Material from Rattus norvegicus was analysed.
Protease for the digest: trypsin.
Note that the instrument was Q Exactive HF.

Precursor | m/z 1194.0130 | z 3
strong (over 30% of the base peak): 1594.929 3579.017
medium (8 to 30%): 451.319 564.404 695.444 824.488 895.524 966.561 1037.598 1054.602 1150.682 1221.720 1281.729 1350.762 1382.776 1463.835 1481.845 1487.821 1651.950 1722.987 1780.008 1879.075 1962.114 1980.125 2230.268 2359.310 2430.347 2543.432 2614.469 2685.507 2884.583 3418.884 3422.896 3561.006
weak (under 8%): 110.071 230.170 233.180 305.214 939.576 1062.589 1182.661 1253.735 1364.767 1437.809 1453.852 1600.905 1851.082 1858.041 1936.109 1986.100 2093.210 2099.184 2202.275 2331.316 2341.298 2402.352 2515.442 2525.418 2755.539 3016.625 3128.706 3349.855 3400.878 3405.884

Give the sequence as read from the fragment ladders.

Precursor neutral mass is 3579.017 Da (m/z 1194.0130, charge state 3+).

Reading from the C-terminal end, the y series starts at water plus a proton (19.018):
y1 451.319: +432.301 = K(+304.21)
y2 564.404: +113.085 = L/I
y3 695.444: +131.040 = M
y4 824.488: +129.044 = E
y5 895.524: +71.036 = A
y6 966.561: +71.037 = A
y7 1037.598: +71.037 = A
y8 1150.682: +113.084 = L/I
y9 1221.720: +71.038 = A
y10 1350.762: +129.042 = E
y11 1487.821: +137.059 = H
y12 1600.905: +113.084 = L/I
y? 1858.041: +257.136 = a gap consistent with A + W, or R + T
y? 1986.100: +128.059 = a gap consistent with Q, or A + G
y? 2099.184: +113.084 = L/I
Subtracting the last y ion from MH+: 1480.84 = an unread stretch

b series, read from the N-terminus, starting from a proton (1.007):
b? 939.576: +938.569 = an unread stretch
b? 1054.602: +115.026 = D
b? 1182.661: +128.059 = Q
b? 1281.729: +99.068 = V
b? 1382.776: +101.047 = T
b? 1481.845: +99.069 = V
b? 1594.929: +113.084 = L/I
b? 1651.950: +57.021 = G
b? 1722.987: +71.037 = A
b? 1780.008: +57.021 = G
b? 1879.075: +99.067 = V
b? 1980.125: +101.050 = T
b? 2093.210: +113.085 = L/I
b? 2230.268: +137.058 = H
b? 2359.310: +129.042 = E
b? 2430.347: +71.037 = A
b? 2543.432: +113.085 = L/I
b? 2614.469: +71.037 = A
b? 2685.507: +71.038 = A
b? 3016.625: +331.118 = an unread stretch
Gap from the last b ion to MH+ - H2O: 545.39 = a gap consistent with K(+304.21) + L/I

So far the sequence reads <gap 938.569>DQVTVLGAGVTLHEALAAAEMLK[TMTpro], with masses in place of the unread parts. Any L could be I.

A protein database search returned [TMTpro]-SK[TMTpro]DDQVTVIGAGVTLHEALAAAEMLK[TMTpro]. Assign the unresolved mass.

The gap of 938.569 is [TMTpro]-SK[TMTpro]D, calculated 938.568.
Its calculated mass is 3579.016 Da, and the precursor gives 3579.017.

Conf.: 99%
Identified fragments: 451.319 (y1); 564.404 (y2); 695.444 (y3); 824.488 (y4); 895.524 (y5); 966.561 (y6); 1037.598 (y7); 1150.682 (y8); 1221.720 (y9); 1350.762 (y10); 1487.821 (y11); 1600.905 (y12); 1858.041 (y15); 1986.100 (y17); 2099.184 (y18); 939.576 (b3); 1054.602 (b4); 1182.661 (b5); 1281.729 (b6); 1382.776 (b7); 1481.845 (b8); 1594.929 (b9); 1651.950 (b10); 1722.987 (b11); 1780.008 (b12); 1879.075 (b13); 1980.125 (b14); 2093.210 (b15); 2230.268 (b16); 2359.310 (b17); 2430.347 (b18); 2543.432 (b19); 2614.469 (b20); 2685.507 (b21); 3016.625 (b24); 1364.767 (b7-H2O); 1463.835 (b8-H2O); 1962.114 (b14-H2O); 2341.298 (b17-H2O); 2525.418 (b19-H2O); 1253.735 (a6); 1453.852 (a8); 1851.082 (a13); 2202.275 (a16); 2331.316 (a17); 2402.352 (a18); 2515.442 (a19); 110.071 (imm(H)); 305.214 (tag ion)